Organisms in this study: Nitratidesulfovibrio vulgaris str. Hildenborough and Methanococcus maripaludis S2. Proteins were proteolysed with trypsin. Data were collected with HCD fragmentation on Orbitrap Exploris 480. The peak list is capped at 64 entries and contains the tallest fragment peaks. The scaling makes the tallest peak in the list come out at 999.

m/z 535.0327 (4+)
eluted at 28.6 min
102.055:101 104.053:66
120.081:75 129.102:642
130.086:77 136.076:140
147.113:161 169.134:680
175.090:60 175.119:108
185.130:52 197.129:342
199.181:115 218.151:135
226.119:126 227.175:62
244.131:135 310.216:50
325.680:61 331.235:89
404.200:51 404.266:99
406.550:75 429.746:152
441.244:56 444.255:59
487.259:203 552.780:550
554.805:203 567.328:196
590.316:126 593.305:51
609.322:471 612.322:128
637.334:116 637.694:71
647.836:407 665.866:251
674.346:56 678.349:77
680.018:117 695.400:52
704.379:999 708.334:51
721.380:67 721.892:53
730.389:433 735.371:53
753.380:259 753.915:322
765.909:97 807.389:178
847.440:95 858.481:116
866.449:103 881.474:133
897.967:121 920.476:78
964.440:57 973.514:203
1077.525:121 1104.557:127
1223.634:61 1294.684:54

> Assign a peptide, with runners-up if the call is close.
* VDKTYAELLMDKYYTKR (prob. 99%)

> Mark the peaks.
102.055 → imm E
104.053 → imm M
136.076 → imm Y
175.119 → y1
244.131 → y5+++
404.200 → b7++
404.266 → y3
406.550 → y9+++
429.746 → y6++
487.259 → y7++
552.780 → y8++
567.328 → y4
609.322 → y9++
665.866 → y10++
678.349 → b6
680.018 → y16+++
721.380 → y11-H2O++
730.389 → y5
765.909 → y12++
807.389 → b7
847.440 → y13++
858.481 → y6
897.967 → y14++
920.476 → b8
973.514 → y7
1104.557 → y8